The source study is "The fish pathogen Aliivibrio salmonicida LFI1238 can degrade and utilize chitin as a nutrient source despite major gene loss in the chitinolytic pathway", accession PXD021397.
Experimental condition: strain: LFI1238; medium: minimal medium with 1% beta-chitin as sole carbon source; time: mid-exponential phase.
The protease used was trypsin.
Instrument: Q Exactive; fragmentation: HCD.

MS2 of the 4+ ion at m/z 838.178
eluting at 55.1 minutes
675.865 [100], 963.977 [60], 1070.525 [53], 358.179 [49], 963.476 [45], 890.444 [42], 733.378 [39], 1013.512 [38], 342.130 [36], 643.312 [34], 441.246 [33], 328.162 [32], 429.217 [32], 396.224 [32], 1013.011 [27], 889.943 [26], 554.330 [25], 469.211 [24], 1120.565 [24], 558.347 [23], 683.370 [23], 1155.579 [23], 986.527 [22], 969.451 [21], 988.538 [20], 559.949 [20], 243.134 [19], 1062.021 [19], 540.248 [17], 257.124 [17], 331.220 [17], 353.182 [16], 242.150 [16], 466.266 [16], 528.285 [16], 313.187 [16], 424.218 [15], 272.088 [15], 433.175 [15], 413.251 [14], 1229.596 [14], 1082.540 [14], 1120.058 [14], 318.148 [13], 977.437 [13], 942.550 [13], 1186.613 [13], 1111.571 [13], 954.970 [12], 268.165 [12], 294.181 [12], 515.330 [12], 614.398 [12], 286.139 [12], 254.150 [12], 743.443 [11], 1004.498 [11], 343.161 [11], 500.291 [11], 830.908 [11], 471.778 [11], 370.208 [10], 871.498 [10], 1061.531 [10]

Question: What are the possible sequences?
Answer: AGAQLLEPIM[Oxidation]AVDVFTPDDHVGDVIGDLNRR
Probability: 99%

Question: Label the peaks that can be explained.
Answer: y2 +RR 331.220; y4 +LN 558.347; y8 942.550; y8++ 471.778; y12++ 675.865; y13++ +D 733.378; y15+++ +PD 559.949; y16++ +T 889.943; y17++ +F 963.476; y18++ +V 1013.011; y19++ +D 1070.525; y20++ +V 1120.058; y21++ +A 1155.579; b4 328.162; b5 +L 441.246; b6 +L 554.330; b7 +E 683.370; y15-NH3++ 830.908; y17-NH3++ 954.970; y18-NH3++ 1004.498; b5-NH3 424.218; a5 413.251; internal-QL 242.150; internal-LE 243.134; internal-GAQ 257.124; internal-AVD 286.139; internal-AQL 313.187; internal-M[Oxidation]AV 318.148; internal-DLN 343.161; internal-PIM[Oxidation] 358.179; internal-GAQL 370.208; internal-PIM[Oxidation]A 429.217; internal-M[Oxidation]AVD 433.175; internal-PIM[Oxidation]AV 528.285; internal-PIM[Oxidation]AVD 643.312; y16++ isotope 890.444; y17++ isotope 963.977; y18++ isotope 1013.512; y20++ isotope 1120.565

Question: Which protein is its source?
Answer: Elongation factor G (fusA, B6ENH1), residues 593 to 623.